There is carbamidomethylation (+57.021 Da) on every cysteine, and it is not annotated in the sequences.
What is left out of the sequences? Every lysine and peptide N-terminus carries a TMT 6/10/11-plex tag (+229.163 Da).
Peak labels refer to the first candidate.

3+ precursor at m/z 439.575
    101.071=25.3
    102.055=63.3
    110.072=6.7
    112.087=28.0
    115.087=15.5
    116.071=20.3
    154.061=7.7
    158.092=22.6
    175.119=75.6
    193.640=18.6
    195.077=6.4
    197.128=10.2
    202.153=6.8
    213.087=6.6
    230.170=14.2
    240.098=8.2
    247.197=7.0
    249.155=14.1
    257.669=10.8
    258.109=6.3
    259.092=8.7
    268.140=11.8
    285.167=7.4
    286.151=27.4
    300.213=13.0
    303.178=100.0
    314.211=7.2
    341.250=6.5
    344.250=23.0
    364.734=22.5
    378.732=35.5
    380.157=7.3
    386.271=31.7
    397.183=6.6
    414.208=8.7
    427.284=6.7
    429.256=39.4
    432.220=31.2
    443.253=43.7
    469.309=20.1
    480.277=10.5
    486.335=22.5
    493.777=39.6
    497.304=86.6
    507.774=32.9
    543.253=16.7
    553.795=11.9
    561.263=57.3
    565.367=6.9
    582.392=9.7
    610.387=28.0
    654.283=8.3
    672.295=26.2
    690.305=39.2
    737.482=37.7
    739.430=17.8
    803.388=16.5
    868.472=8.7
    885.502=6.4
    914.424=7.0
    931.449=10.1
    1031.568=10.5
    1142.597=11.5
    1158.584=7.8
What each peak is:
303.178 → y2
497.304 → b2-NH3
175.119 → y1
102.055 → immonium E
561.263 → y4
443.253 → b5++
690.305 → y5
378.732 → b4++
507.774 → b6++
386.271 → b1
432.220 → y3
610.387 → b3-NH3
112.087 → immonium R-NH3
286.151 → y2-NH3
672.295 → y5-H2O
101.071 → immonium Q
158.092 → y1-NH3
486.335 → a2
193.640 → b1++
739.430 → b4-NH3
543.253 → y4-H2O
803.388 → y6
230.170 → cleaved tag
249.155 → b2-NH3++
1142.597 → b7
257.669 → b2++
931.449 → y7
414.208 → y3-H2O
868.472 → b5-NH3
259.092 → internal EE
240.098 → internal EQ-H2O
285.167 → y2-H2O
314.211 → b3++
914.424 → y7-NH3
885.502 → b5
258.109 → internal EQ
Sequence: RQLEEEQR
How sure: very strong, 99%
Also possible: none in contention
Mods: only the fixed ones
Molecular formula: C51[13C]4H94N17[15N]O19
Monoisotopic mass: 1315.7047 Da
Share of listed intensity explained: 72%
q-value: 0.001
Residues whose order the peaks leave open: none

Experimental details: The origin of the sample is Homo sapiens. Experimental condition: material: lysate mix of HEK293, K-562, HepG2 cells and placenta; method: kinobeads pull-down, TMT labelled. Peptides were generated by digestion with trypsin.